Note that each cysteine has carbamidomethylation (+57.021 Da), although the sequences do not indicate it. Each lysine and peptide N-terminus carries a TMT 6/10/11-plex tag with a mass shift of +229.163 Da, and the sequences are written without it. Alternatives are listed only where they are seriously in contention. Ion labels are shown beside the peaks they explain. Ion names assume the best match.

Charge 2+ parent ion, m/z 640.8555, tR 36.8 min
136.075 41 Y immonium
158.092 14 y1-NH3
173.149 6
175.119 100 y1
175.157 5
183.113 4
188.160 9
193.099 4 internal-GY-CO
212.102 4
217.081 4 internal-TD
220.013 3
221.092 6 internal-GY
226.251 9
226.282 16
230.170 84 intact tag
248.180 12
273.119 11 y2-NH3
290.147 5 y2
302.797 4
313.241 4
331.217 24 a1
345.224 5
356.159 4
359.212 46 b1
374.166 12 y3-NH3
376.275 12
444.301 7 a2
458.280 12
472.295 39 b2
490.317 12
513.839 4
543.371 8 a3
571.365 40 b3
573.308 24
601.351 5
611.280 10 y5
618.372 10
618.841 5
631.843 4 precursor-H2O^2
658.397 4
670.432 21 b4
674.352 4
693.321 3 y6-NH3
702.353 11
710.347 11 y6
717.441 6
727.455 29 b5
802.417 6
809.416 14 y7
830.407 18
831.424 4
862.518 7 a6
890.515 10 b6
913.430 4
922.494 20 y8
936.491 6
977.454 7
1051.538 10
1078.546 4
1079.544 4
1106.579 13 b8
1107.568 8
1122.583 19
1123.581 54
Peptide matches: {"ELVVGYTDR": "very strong"}
Error: -0.8 ppm
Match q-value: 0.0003
Protein: KICSTOR complex protein ITFG2 (ITFG2, Q969R8)
Location: 142-150
Protein's organism: Homo sapiens
Neutral mass: 1279.696 Da
Order taken from the database: none

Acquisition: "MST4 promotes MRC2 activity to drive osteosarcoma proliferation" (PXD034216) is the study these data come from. The sample was taken from Homo sapiens. Experimental condition: strain: SaOS-2; material: osteosarcoma cells; tmt mix: MST4 overexpression and empty vector control, three replicates each. Proteins were proteolysed with trypsin. Instrument: Orbitrap Fusion (fragmentation by HCD).